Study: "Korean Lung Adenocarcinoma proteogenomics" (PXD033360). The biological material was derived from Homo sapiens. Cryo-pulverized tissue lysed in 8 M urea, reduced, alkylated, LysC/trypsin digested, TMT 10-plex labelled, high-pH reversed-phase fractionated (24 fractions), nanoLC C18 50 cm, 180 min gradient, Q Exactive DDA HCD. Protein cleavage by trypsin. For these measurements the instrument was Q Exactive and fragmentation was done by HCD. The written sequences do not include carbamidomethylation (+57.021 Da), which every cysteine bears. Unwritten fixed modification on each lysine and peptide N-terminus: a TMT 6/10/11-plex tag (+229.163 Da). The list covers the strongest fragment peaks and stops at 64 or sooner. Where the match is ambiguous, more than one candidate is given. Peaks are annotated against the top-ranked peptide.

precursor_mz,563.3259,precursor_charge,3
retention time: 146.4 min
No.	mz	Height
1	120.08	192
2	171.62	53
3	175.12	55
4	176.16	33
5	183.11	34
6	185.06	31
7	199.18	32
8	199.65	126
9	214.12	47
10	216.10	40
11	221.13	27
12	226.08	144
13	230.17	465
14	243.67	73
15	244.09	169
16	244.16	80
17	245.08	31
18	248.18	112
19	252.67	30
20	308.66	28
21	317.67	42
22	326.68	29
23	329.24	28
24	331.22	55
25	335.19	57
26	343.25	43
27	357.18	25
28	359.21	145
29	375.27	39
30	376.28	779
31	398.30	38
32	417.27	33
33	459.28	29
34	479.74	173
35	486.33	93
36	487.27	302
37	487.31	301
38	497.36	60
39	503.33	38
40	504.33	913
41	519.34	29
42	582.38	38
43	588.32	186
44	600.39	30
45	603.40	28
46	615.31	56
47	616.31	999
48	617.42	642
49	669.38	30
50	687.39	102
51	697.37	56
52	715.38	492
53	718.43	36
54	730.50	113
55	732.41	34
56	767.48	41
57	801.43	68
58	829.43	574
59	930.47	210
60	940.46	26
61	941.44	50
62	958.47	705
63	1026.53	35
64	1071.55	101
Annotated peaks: [(616.31, "b3"), (504.33, "y2"), (376.28, "y1"), (958.47, "b6"), (617.42, "y3"), (829.43, "b5"), (715.38, "b4"), (230.17, "tag ion"), (487.27, "b2"), (487.31, "y2-17"), (930.47, "a6"), (588.32, "a3"), (244.09, "int(NE)"), (359.21, "b1"), (226.08, "int(NE-18)"), (730.50, "y4"), (687.39, "a4"), (1071.55, "b7"), (486.33, "y2-18"), (244.16, "y2-17(2+)"), (801.43, "a5"), (697.37, "b4-18"), (331.22, "a1"), (941.44, "b6-17"), (214.12, "int(VN)"), (216.10, "int(NE-28)"), (600.39, "y3-17"), (252.67, "y2(2+)"), (459.28, "a2"), (940.46, "b6-18"), (357.18, "int(QEV)")]
Peptide: EQEVNELLQK
Probability correct: 0.99
Close rivals: none close
Chemical formula: C68[13C]8H128N16[15N]2O24; Bond coverage: 9 of 9; Protein: Ankycorbin (RAI14, Q9P0K7); Organism: Homo sapiens